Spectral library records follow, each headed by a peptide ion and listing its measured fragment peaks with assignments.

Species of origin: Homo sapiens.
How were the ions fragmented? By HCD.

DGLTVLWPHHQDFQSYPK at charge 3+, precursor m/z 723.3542
692.326 999 [y11 2+]
509.156 650
369.174 619 [b4-H2O]
244.165 468 [y2]
235.118 412 [PH internal]
1149.528 381 [y9]
643.795 343 [y10 2+]
649.291 342
159.091 299 [imm(W)]
575.266 276 [y9 2+]
648.791 162
129.102 159 [y1-H2O]
258.143 157 [a3]
769.394 156 [y6]
1383.622 154 [y11]
286.140 136 [b3]
201.122 126 [TV internal]
387.188 124 [b4]
110.071 122 [imm(H)]
906.370 111
1384.651 110
440.246 110
785.363 104 [y12 2+]
136.075 103 [imm(Y)]
1012.469 100 [y8]
1814.402 96
363.049 91
434.987 89
173.128 87 [TV-CO internal]
215.138 84 [LT internal]
351.165 83
546.958 79
226.154 79 [y2-H2O]
197.127 70 [LT-H2O internal]
300.173 66
372.172 66
239.178 65
143.118 58
146.886 58
188.414 56
120.080 56 [imm(F)]
131.186 54
147.112 51 [y1]
112.848 45
132.177 43
Posterior probability: 0.99

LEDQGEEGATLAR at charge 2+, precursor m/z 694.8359
903.453 999 [y9]
215.139 668 [a2]
588.347 628 [y6]
1146.539 620 [y11]
243.134 565 [b2]
717.389 531 [y7]
677.238 454
418.085 390
584.742 372
322.053 246
846.432 236 [y8]
857.534 210
175.119 205 [y1]
165.015 204
1031.512 204 [y10]
244.093 185 [DQ internal]
460.287 184 [y4]
1014.489 182 [y10-NH3]
914.557 180
453.147 178
358.161 176 [b3]
530.101 171
1071.421 166
334.107 158
129.103 143
246.156 140 [y2]
375.188 130
435.110 127
635.350 123
136.076 121
155.082 118
133.061 114
546.145 112
359.240 112 [y3]
147.113 112
390.091 108
243.111 104
531.326 100 [y5]
570.830 99
110.072 96
1007.506 93
564.156 92
507.257 90 [y10-H2O 2+]
547.128 87
475.205 87
102.055 86 [imm(E)]
227.067 85 [ED-H2O internal]
373.064 84
225.099 84
127.087 78
382.256 77
1275.578 77 [y12]
201.124 77
895.464 75
223.041 75
199.072 75
1129.517 74 [y11-NH3]
536.216 73
684.368 72
355.125 72
301.115 68 [DQG internal]
231.098 67
686.372 67
744.451 65
413.167 65
417.102 64
130.087 63
356.145 62
284.124 59
829.543 58
457.782 58
226.082 58
532.226 58
245.077 56 [ED internal]
101.072 55 [imm(Q)]
1128.528 55 [y11-H2O]
298.104 52
297.120 51 [QGE-H2O internal]
811.305 49
227.103 48
699.380 48 [y7-H2O]
120.081 47
524.161 46
502.106 46
304.042 44
315.130 43 [QGE internal]
412.148 43
223.055 37
1140.656 29
1257.573 29 [y12-H2O]
430.157 29 [EDQG internal]
191.085 29
448.236 28
660.213 28
506.310 26
556.254 26
640.832 26
413.131 26
630.239 26
230.114 26 [GAT internal]
Posterior probability: 0.99

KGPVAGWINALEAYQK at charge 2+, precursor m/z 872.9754
136.076 999 [imm(Y)]
1292.663 669 [y11]
509.273 668 [y4]
258.145 613 [y2-NH3]
129.103 589 [y1-H2O]
1127.498 584
1363.717 530 [y12]
438.236 514 [y3]
994.556 467 [b10]
936.479 463 [y8]
275.171 457 [y2]
249.160 432
1236.687 429 [b12]
1307.714 419 [b13]
257.161 400 [y2-H2O]
809.461 378 [b8]
1049.566 367 [y9]
864.465 343 [p-NH3 2+]
147.113 318 [y1]
696.384 318 [b7]
1107.629 318 [b11]
638.317 297 [y5]
740.722 273
1470.744 270
1471.768 259
498.281 254 [b10 2+ isotope]
453.282 236 [b5]
1235.647 230 [y10]
618.844 222 [b12 2+]
169.134 218 [PV-CO internal]
337.223 214
497.780 210 [b10 2+]
780.410 208 [y14 2+]
741.044 200
382.247 195 [b4]
365.219 190 [b4-NH3]
923.509 188 [b9]
292.129 184 [YQ internal]
394.125 183
130.087 175 [y1-NH3]
425.286 173 [a5]
254.151 120 [GPV internal]
159.092 120 [imm(W)]
155.082 115 [GP internal]
297.193 115
808.931 114 [y15 2+]
822.442 109 [y7]
110.072 107
568.287 106
462.263 105 [b9 2+]
507.208 105
1617.841 105
439.245 103
554.824 99
325.186 99 [GPVA internal]
240.135 97
239.151 94
268.166 89 [PVA internal]
235.110 86 [AY internal]
855.439 86
197.129 86 [PV internal]
1012.465 84
810.476 84
187.108 83
720.381 80
207.114 76 [AY-CO internal]
1003.562 76
751.396 76 [y6]
592.299 75
842.869 74
741.389 74
299.171 71 [INA internal]
227.104 71
1053.642 70
1291.669 70
181.098 68
127.087 68 [GP-CO internal]
453.746 67 [b9-NH3 2+]
277.157 67
251.104 66
610.827 66
403.200 66
392.183 66
330.132 65
186.124 65 [b2]
654.366 65 [b13 2+]
511.266 65 [PVAGW internal]
489.271 64 [b10-NH3 2+]
363.170 63 [AYQ internal]
120.081 59
604.841 58
494.263 58
428.217 57 [NALE internal]
279.100 56
364.235 53 [b4-H2O]
244.109 53 [GW internal]
344.143 52
486.053 49
226.156 48
344.518 47
Posterior probability: 0.99